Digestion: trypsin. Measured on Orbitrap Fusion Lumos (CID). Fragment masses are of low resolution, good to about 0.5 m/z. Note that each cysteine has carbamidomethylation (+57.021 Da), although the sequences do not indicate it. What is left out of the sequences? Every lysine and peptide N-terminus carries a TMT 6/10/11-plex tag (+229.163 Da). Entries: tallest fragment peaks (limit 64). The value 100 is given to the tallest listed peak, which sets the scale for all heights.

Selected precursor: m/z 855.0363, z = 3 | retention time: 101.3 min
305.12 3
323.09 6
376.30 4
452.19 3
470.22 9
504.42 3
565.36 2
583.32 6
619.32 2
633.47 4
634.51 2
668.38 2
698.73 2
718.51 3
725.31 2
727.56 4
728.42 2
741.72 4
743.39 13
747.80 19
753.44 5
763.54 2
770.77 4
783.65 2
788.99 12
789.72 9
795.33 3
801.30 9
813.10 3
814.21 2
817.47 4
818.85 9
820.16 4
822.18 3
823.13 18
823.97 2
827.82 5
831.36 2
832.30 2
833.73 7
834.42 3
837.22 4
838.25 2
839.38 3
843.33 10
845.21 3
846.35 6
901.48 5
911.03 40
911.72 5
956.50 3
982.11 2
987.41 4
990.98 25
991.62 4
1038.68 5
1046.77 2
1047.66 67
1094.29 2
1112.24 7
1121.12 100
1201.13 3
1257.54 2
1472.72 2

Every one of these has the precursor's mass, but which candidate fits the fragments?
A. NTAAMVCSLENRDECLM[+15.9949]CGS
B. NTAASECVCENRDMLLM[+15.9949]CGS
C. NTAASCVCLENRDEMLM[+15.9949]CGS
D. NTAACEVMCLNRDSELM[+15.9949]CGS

Candidate A, NTAAMVCSLENRDECLM[+15.9949]CGS.

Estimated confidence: high, 99%
Ion assignments: 1121.12 = b17^2+, 1047.66 = b16^2+, 911.03 = b14^2+, 990.98 = b15^2+, 743.39 = y6, 788.99 = b12^2+, 470.22 = y4, 323.09 = y3, 583.32 = y5, 817.47 = b6, 987.41 = y8, 305.12 = y3-18, 718.51 = b5, 1201.13 = b18^2+, 452.19 = y4-18, 1257.54 = y10, 565.36 = y5-18, 725.31 = y6-18